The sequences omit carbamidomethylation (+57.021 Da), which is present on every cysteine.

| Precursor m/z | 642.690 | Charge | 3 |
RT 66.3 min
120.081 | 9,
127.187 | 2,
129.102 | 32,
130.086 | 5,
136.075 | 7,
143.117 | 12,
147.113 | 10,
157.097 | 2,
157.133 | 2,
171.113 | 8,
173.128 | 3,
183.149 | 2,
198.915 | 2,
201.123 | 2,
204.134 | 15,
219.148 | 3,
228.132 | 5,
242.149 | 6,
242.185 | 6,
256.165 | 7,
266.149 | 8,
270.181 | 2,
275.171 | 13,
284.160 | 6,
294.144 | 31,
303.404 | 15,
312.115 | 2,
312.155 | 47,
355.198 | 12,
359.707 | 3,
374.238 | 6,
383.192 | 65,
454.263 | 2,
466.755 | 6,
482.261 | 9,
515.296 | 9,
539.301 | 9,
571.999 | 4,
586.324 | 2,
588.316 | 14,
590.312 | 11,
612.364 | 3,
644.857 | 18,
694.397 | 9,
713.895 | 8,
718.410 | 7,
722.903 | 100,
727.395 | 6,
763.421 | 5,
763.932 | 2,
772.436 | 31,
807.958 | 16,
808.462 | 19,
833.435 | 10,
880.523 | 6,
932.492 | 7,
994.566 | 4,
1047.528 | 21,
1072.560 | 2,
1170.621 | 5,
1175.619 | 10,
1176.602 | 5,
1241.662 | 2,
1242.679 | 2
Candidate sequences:
- (-17.03)-QTVAVGVIKDVDKSEVAGK: secure, 99%
Formula: C84H144N22O29; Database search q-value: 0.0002; Order not shown by the fragments: Q1-T2, S14-E15
Matched peaks:
147.113  y1
204.134  y2
275.171  y3
374.238  y4
590.312  y6
718.410  y7
359.707  y7^2
833.435  y8
932.492  y9
466.755  y9^2
1047.528  y10
1175.619  y11
588.316  y11^2
644.857  y12^2
694.397  y13^2
722.903  y14^2
772.436  y15^2
807.958  y16^2
571.999  y17^3
312.155  b3
383.192  b4
482.261  b5
994.566  b10
129.102  y1-H2O
130.086  y1-NH3
713.895  y14-H2O^2
763.932  y15-NH3^2
294.144  b3-H2O
284.160  a3
355.198  a4
454.263  a5
143.117  internal-VA-CO
157.097  internal-VG
171.113  internal-VA
173.128  internal-TV-CO
201.123  internal-TV
228.132  internal-AVG
242.185  internal-IK
256.165  internal-VGV
270.181  internal-VAV
808.462  y16^2 M+1

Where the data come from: Protease used: trypsin. Fragmentation was done with HCD.